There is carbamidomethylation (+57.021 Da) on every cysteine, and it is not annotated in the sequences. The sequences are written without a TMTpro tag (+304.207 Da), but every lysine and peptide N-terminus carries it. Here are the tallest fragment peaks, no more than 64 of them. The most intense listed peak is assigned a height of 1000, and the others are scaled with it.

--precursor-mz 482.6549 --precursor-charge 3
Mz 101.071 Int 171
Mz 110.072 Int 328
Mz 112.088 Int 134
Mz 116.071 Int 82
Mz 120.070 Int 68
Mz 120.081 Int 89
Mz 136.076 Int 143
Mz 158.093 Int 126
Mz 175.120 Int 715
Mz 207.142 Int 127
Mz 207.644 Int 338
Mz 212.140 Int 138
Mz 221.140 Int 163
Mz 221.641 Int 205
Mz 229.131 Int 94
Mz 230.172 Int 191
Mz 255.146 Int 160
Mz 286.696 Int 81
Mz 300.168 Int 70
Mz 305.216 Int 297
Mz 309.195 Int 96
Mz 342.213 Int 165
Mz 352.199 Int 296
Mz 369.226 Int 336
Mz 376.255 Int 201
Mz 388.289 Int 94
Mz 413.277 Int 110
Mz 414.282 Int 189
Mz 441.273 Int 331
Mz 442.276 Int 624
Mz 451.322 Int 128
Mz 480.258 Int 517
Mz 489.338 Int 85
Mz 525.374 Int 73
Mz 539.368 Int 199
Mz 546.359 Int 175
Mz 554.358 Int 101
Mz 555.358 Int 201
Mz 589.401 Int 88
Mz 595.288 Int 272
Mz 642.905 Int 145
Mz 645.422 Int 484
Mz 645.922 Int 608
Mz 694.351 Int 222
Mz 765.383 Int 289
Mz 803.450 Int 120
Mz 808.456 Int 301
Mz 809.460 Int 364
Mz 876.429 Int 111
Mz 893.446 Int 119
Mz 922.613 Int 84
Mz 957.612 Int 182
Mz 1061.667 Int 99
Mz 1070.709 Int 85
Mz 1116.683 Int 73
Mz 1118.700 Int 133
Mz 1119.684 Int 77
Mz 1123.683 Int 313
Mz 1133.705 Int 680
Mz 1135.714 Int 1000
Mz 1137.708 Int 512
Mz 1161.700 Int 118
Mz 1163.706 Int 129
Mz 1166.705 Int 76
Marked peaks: 175.120 [y_1], 369.226 [y_3], 957.612 [y_6], 1070.709 [y_7], 376.255 [b_1], 489.338 [b_2], 546.359 [b_3], 645.422 [b_4], 539.368 [b_5++], 158.093 [y_1-NH3], 255.146 [y_2-NH3], 352.199 [y_3-NH3], 589.401 [GVK internal], 112.088 [imm R-NH3], 305.216 [tag ion]
Putative peptide: AIGVKPPR (0.99)
Modified residues: only the fixed ones; Theoretical neutral mass: 1444.9375 Da; Intensity explained: 25%; Backbone bonds with an ion: 6 of 7; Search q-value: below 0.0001; Protein's organism: Mus musculus
Probable co-eluting peptide: HLQAVDYAAR/3 at m/z 483.27, with 480.258 [y_4], 555.358 [b_2], 595.288 [y_5], 694.351 [y_6], 893.446 [y_8]

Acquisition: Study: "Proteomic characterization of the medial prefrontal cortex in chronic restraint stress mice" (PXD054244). Origin (species): Mus musculus. Chronic restraint stress was used to model depression in mice, and proteins of the medial prefrontal cortex were compared between stressed and control mice by TMT-labelled quantitative proteomics. Differential proteins were analysed for functional enrichment, pointing to synaptic function, autophagy and Wnt2b/beta-catenin signalling. Sample conditions: material: medial prefrontal cortex. Proteins were cut into peptides with trypsin. Instrument = Orbitrap Fusion Lumos.